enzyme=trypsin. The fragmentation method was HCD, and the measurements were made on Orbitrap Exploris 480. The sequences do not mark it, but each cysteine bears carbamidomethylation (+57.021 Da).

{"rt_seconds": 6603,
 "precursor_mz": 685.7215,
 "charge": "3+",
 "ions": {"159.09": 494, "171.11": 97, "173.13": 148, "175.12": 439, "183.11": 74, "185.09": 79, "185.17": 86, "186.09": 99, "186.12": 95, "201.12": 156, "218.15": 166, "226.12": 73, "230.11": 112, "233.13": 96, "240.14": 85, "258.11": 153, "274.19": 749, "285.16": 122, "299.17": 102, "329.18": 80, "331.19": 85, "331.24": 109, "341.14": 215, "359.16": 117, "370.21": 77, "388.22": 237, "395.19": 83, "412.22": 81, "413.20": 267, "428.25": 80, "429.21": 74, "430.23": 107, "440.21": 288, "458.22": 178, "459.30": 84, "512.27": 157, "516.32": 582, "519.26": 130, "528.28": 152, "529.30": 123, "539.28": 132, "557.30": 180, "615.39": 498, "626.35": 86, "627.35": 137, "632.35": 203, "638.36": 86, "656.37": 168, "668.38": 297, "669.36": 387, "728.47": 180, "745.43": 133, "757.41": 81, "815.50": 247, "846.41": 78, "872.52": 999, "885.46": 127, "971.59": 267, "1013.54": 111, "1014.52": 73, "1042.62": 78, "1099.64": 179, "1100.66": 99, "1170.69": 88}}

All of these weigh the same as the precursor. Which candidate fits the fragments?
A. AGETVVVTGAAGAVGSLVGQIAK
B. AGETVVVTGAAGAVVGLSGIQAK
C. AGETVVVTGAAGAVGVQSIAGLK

Choice A (AGETVVVTGAAGAVGSLVGQIAK). Matched b and y ions: 20 for A, 16 for B and 14 for C.

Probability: 0.99
Assignments: int(AV) at 171.11, int(GQ) at 186.09, y2-NH3 at 201.12, y2 at 218.15, a3 at 230.11, b3 at 258.11, int(VGQ) at 285.16, int(GQI) at 299.17, int(VTGA) at 329.18, y3 at 331.24, b4-H2O at 341.14, b4 at 359.16, y9-NH3 2+ at 428.25, a5 at 430.23, b5-H2O at 440.21, b5 at 458.22, y4 at 459.30, y5 at 516.32, a6 at 529.30, b6-H2O at 539.28, b6 at 557.30, y6 at 615.39, b7-H2O at 638.36, b7 at 656.37, y7 at 728.47, b8 at 757.41, y8 at 815.50, y9 at 872.52, b10 at 885.46, y10 at 971.59, b12 at 1013.54, y11 at 1042.62, y12 at 1099.64, y13 at 1170.69